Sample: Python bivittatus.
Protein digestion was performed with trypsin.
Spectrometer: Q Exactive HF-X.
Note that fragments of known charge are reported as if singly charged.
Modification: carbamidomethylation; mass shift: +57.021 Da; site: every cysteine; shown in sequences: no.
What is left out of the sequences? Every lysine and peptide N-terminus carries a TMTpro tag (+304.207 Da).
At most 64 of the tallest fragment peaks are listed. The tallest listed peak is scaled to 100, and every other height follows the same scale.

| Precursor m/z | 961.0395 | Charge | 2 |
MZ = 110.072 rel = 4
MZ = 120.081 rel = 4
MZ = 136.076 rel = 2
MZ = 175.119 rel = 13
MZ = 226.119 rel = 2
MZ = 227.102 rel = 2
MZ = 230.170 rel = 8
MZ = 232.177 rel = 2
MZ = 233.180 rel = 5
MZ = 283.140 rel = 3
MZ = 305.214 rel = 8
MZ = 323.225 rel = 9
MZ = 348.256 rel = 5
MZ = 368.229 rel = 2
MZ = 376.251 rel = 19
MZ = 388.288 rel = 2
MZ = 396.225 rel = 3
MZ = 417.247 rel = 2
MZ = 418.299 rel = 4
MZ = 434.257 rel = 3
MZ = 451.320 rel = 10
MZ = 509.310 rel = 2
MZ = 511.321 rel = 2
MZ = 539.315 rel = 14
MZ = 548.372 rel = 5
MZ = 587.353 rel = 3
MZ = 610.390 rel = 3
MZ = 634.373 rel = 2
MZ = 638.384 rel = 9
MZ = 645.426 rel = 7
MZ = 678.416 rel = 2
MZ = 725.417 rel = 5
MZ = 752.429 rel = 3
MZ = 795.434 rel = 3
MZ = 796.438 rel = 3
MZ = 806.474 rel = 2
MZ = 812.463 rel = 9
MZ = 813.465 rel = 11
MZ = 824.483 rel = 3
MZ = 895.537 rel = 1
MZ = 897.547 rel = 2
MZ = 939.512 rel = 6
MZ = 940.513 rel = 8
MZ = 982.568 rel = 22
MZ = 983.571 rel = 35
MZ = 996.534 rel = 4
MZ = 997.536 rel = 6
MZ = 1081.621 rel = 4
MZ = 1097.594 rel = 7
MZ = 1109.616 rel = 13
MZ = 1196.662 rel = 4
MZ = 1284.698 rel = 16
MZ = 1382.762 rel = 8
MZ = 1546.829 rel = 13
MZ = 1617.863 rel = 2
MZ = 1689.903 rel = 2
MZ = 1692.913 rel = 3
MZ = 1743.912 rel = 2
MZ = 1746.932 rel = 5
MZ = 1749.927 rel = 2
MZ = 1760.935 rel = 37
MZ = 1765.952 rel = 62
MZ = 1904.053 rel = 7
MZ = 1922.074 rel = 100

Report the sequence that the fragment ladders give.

The precursor is at m/z 961.0395, its charge is 2+, and its neutral mass is 1920.064 Da.

y series | from C-terminus | start H2O + H+ (19.018):
y1 175.119: +156.101 = R
y3 417.247: +242.128 = a gap that fits E + L/I (order open)
y5 587.353: +170.106 = a gap that fits A + V, or G + L/I (order open)
y7 812.463: +225.110 = a gap that fits P + Q (order open)
y9 982.568: +170.105 = a gap that fits A + V, or G + L/I (order open)
y10 1097.594: +115.026 = D
y11 1196.662: +99.068 = V
y13 1382.762: +186.100 = a gap that fits S + V (order open)
How far from the last y ion to MH+? 538.31 = a gap that fits A + Y, or F + S, or H + P, after taking off the terminal +304.21 (order open)

Beginning at a proton (1.007), read the b ions from the N-terminus:
b1 376.251: +375.244 = A with the terminal +304.21
b2 539.315: +163.064 = Y
b3 638.384: +99.069 = V
b4 725.417: +87.033 = S
b5 824.483: +99.066 = V
b6 939.512: +115.029 = D
b7 996.534: +57.022 = G
b8 1109.616: +113.082 = L/I

The steps fix AYVSVDGL[gap 225.110][gap 170.106][gap 242.128]R, where a mass stands for residues that they leave open. Leu and Ile weigh the same, so both are written L.

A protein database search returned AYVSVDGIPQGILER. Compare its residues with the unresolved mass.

225.110 = PQ (calculated 225.111)
170.106 = GI (calculated 170.106)
242.128 = LE (calculated 242.127)
The peptide's calculated mass is 1920.064 Da.

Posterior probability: 0.99
Peaks accounted for: immonium Y at 136.076; y1 at 175.119; internal PQG at 283.140; whole tag at 305.214; a1 at 348.256; b1 at 376.251; internal GIPQ at 396.225; y3 at 417.247; internal PQGIL at 509.310; a2 at 511.321; b2 at 539.315; y5 at 587.353; a3 at 610.390; b3 at 638.384; b4 at 725.417; y7-NH3 at 795.434; b5-H2O at 806.474; y7 at 812.463; b5 at 824.483; b6 at 939.512; y9 at 982.568; b7 at 996.534; a8 at 1081.621; y10 at 1097.594; b8 at 1109.616; y11 at 1196.662; y13 at 1382.762